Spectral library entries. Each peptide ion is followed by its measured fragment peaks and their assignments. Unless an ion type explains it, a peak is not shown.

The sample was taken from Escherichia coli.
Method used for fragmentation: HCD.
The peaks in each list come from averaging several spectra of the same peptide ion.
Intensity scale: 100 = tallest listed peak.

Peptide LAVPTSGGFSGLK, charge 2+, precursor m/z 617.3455
120.081 34 immonium F
129.102 42 y1-H2O
130.087 28 y1-NH3
147.113 43 y1
157.134 50 a2
185.129 100 b2
260.198 11 y2
317.218 9 y3
404.250 18 y4
475.751 15 y10 2+
551.317 11 y5
665.366 17 y7
752.392 45 y8
853.443 48 y9
950.495 49 y10
How sure: 99%

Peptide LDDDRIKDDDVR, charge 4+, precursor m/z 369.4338
112.087 5 immonium R-NH3
158.093 7 y1-NH3
175.119 33 y1
201.124 5 a2
257.161 6 y2-NH3
274.188 100 y2
339.521 5 y8 3+
346.088 5 int DDD
372.189 8 y3-NH3
377.863 15 y9 3+
387.162 7 int DDR
389.215 14 y3
416.207 9 y10 3+
454.548 18 y11 3+
487.216 6 y4-NH3
502.190 21 int DDDR
504.242 15 y4
508.778 4 y8 2+
566.292 11 y9 2+
587.278 6 a5
615.274 7 b5
619.269 32 y5
623.806 6 y10 2+
747.364 5 y6
How sure: 99%